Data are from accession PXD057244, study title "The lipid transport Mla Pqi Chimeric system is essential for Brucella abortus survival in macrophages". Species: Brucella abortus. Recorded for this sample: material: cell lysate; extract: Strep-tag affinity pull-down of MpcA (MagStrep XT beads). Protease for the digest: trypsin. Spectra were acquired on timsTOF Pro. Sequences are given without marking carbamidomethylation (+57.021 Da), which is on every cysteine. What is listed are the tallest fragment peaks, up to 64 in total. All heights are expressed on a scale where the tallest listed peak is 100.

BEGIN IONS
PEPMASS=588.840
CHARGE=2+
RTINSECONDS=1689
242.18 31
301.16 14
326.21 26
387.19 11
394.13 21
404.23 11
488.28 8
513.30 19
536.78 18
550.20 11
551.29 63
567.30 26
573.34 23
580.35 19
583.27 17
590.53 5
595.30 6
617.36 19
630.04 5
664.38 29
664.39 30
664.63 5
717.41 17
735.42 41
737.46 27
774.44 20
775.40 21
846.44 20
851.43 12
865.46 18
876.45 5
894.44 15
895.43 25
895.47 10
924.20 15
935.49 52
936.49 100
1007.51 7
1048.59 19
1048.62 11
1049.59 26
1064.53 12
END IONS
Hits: {"KLAEAIFAASR": 0.99}
Mods: none
Elemental formula: C53H89N15O15
Calculated monoisotopic mass: 1175.6663 Da
Bonds covered: 6 of 10
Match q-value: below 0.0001
Source protein: PepS, aminopeptidase (pepS, Q57AB6)
Position in protein: 175-185
Observed mass: 1175.665 Da
Identified fragments:
242.18  b2
404.23  y4
513.30  b5
551.29  y5
664.38  y6
717.41  y7-H2O
735.42  y7
846.44  y8-H2O
935.49  y9
1048.59  y10